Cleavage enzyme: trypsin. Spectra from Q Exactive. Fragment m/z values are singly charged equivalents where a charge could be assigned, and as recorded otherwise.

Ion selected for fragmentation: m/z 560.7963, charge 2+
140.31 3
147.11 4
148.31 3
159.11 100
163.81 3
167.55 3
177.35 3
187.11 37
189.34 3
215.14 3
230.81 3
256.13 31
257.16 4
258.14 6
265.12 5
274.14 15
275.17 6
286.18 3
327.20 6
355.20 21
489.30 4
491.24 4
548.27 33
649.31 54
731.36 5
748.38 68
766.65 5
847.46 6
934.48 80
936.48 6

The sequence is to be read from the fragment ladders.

Since the precursor at m/z 560.7963 has charge 2+, its neutral mass is 1119.578 Da.

Start at 19.018 (water plus a proton) and follow the y series from the C-terminus:
y1 147.11: +128.09 = K
y2 275.17: +128.06 = Q
y4 491.24: +216.07 = possibly D + T, or E + S (order not shown)
y5 548.27: +57.03 = G
y6 649.31: +101.04 = T
y7 748.38: +99.07 = V
y8 847.46: +99.08 = V
y9 934.48: +87.02 = S
From: last y ion; to: whole peptide (MH+); difference: 186.11 = possibly S + V (order not shown)

b ladder, read from the N-terminal end, beginning with a proton (1.007):
b2 187.11: +186.10 = possibly S + V (order not shown)
b3 274.14: +87.03 = S

So far the sequence reads [gap 186.10]SVVTG[gap 216.07]QK, with masses in place of the unread parts.

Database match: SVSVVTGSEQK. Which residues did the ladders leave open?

SV accounts for the 186.10 gap (calc. 186.100).
SE accounts for the 216.07 gap (calc. 216.075).
Whole peptide: calculated 1119.577 Da, measured 1119.578.

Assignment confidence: 99%
Annotation:
147.11 y1
159.11 a2
187.11 b2
256.13 b3-H2O
257.16 y2-H2O
258.14 y2-NH3
274.14 b3
275.17 y2
286.18 int. VSV
355.20 b4-H2O
491.24 y4
548.27 y5
649.31 y6
731.36 y7-NH3
748.38 y7
847.46 y8
934.48 y9